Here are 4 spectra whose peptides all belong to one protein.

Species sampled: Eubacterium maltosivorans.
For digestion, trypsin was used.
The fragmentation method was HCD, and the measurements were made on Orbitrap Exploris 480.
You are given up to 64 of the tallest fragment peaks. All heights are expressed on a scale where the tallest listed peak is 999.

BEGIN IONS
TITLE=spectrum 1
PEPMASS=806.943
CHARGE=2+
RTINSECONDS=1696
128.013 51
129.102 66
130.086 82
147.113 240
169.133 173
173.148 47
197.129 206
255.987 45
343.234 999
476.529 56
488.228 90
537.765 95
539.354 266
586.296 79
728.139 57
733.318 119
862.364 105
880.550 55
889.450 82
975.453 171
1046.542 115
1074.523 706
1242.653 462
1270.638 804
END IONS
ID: AAGRFDDEIVPVPVK 90%
Peak labels: 147.113 = y1, 343.234 = y3, 539.354 = y5, 880.550 = y8, 733.318 = b7, 862.364 = b8, 975.453 = b9, 488.228 = b9^2+, 1074.523 = b10, 537.765 = b10^2+, 586.296 = b11^2+, 1270.638 = b12, 129.102 = y1-18, 130.086 = y1-17, 1242.653 = a12, 169.133 = internal VP-28, 197.129 = internal VP

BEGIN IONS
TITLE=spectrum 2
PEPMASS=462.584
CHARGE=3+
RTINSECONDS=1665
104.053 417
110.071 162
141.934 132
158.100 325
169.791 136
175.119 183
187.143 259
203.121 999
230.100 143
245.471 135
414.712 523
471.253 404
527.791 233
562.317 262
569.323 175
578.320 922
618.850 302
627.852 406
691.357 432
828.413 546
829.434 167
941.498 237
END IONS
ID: MVTLLHEMQKR 99%
Peak labels: 175.119 = y1, 562.317 = y4, 691.357 = y5, 828.413 = y6, 414.712 = y6^2+, 941.498 = y7, 471.253 = y7^2+, 527.791 = y8^2+, 578.320 = y9^2+, 627.852 = y10^2+, 618.850 = y10-18^2+, 203.121 = a2, 104.053 = imm. M, 110.071 = imm. H

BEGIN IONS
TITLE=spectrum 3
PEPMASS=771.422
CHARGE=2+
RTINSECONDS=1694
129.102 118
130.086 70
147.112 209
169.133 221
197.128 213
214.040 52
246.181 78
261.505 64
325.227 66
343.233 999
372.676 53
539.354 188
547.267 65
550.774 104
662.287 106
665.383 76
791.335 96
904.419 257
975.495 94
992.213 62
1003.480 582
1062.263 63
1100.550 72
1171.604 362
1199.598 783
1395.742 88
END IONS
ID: AGRFDDEIVPVPVK 99%
Peak labels: 147.112 = y1, 246.181 = y2, 343.233 = y3, 539.354 = y5, 547.267 = b5, 662.287 = b6, 791.335 = b7, 904.419 = b8, 1003.480 = b9, 1100.550 = b10, 550.774 = b10^2+, 1199.598 = b11, 1395.742 = b13, 129.102 = y1-18, 130.086 = y1-17, 975.495 = a9, 1171.604 = a11, 169.133 = internal VP-28, 197.128 = internal VP

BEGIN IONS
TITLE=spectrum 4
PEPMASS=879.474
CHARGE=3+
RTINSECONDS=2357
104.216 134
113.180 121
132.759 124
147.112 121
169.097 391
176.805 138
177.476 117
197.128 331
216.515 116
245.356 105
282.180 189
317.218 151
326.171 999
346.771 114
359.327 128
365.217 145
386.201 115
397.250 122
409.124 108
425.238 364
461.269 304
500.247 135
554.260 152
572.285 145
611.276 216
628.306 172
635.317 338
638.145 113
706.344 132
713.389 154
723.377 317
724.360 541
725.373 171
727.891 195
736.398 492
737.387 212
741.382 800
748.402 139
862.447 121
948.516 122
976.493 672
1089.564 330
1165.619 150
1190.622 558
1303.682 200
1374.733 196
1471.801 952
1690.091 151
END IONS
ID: QSAVNAGIPVEVPALTLNNLC[+71.0371]GSGLK 90%
Peak labels: 147.112 = y1, 317.218 = y3, 461.269 = y5, 635.317 = y6, 748.402 = y7, 862.447 = y8, 976.493 = y9, 1089.564 = y10, 1190.622 = y11, 1303.682 = y12, 1374.733 = y13, 1471.801 = y14, 736.398 = y14^2+, 948.516 = y18^2+, 386.201 = b4, 500.247 = b5, 628.306 = b7, 741.382 = b8, 1165.619 = b12, 727.891 = y14-17^2+, 554.260 = b6-17, 611.276 = b7-17, 723.377 = b8-18, 724.360 = b8-17, 713.389 = a8, 169.097 = internal PA, 197.128 = internal PV, 282.180 = internal PAL, 326.171 = internal PVE, 425.238 = internal PVEV

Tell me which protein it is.
Acetyl-CoA acetyltransferase (CPZ25_015195, A0A4V1GMA6).

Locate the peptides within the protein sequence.
QSAVNAGIPVEVPALTLNNLCGSGLK (69-94), AAGRFDDEIVPVPVK (192-206), AGRFDDEIVPVPVK (193-206), MVTLLHEMQKR (359-369).

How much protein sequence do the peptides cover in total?
52 of 393 residues covered (13%).